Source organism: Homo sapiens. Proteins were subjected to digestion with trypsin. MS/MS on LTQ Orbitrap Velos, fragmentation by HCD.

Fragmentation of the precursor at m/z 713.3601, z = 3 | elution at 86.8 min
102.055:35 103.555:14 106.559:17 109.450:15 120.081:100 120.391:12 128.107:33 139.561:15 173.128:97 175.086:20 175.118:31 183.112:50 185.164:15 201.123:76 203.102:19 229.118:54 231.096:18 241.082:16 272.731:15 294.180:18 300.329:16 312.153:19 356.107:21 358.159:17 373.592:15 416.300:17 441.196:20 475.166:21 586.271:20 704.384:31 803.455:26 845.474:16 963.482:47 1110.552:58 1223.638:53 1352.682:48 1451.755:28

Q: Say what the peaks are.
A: 175.118 y(1)+ +R, 416.300 y(3)+ +LK, 704.384 y(6)+ +C[Carbamidomethyl]GA, 803.455 y(7)+ +V, 963.482 y(8)+ +C[Carbamidomethyl], 1110.552 y(9)+ +F, 1223.638 y(10)+ +L, 1352.682 y(11)+ +E, 1451.755 y(12)+ +V, 201.123 b(2)+ +VT, 183.112 b(2)-H2O+, 312.153 b(3)-H2O+, 441.196 b(4)-H2O+, 173.128 a(2)+, 203.102 int TE-CO, 229.118 int DI, 231.096 int TE, 358.159 int EDI, 475.166 int TEED, 102.055 E immonium, 120.081 F immonium

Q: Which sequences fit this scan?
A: VTEEDIVELFC[Carbamidomethyl]VC[Carbamidomethyl]GALKR
P(correct): 99%